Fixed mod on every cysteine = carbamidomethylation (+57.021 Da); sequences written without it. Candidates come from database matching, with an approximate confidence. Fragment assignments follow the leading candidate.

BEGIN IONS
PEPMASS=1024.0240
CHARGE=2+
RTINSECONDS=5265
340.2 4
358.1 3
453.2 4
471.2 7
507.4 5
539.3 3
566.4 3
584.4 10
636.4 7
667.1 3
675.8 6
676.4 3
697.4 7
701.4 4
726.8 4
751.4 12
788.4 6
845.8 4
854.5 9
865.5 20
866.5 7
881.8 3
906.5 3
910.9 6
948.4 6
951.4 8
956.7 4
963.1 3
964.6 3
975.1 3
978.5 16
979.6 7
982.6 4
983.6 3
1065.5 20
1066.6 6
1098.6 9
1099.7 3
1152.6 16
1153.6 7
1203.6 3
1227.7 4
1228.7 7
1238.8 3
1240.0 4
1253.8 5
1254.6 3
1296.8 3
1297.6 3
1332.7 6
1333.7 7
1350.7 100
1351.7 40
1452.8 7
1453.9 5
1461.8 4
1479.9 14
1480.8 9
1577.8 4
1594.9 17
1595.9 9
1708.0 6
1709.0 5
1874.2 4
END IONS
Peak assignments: y4 507.4, y5 636.4, y6 751.4, y7 865.5, y8 978.5, y9 1065.5, y10 1152.6, y12 1350.7, y12²⁺ 675.8, y13 1479.9, y14 1594.9, y15²⁺ 854.5, y16²⁺ 910.9, b3 340.2, b6 697.4, b9 982.6, b12 1296.8, y12-H2O 1332.7, y12-NH3 1333.7, y13-H2O 1461.8, y14-NH3 1577.8, b9-H2O 964.6, y7+i 866.5, y8+i 979.6, b9+i 983.6, y9+i 1066.6, y10+i 1153.6, y12+i 1351.7, y13+i 1480.8, y14+i 1595.9
Candidates:
  LLILDEPTSSLNDENAFR (0.99)
Mods: none
Intensity explained: 71%
Bond coverage: 12 of 17
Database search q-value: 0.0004
Protein: ABC transporter ATP binding protein (mhp512, Q600E3)
Residues: 165-182
Organism: Mesomycoplasma hyopneumoniae
Residues whose order the peaks leave open: P7-T8, N15-R18

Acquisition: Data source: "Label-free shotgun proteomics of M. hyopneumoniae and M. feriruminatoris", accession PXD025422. The study covers Mesomycoplasma hyopneumoniae 232 and Mycoplasma feriruminatoris. Conditions of this sample: strain: 232; material: cells; medium: Hayflick medium without glucose with 0.5% sodium pyruvate; time: 48 h growth. Digestion protease: trypsin. Measured on LTQ Orbitrap Velos (CID). Fragment m/z values are accurate only to about 0.5.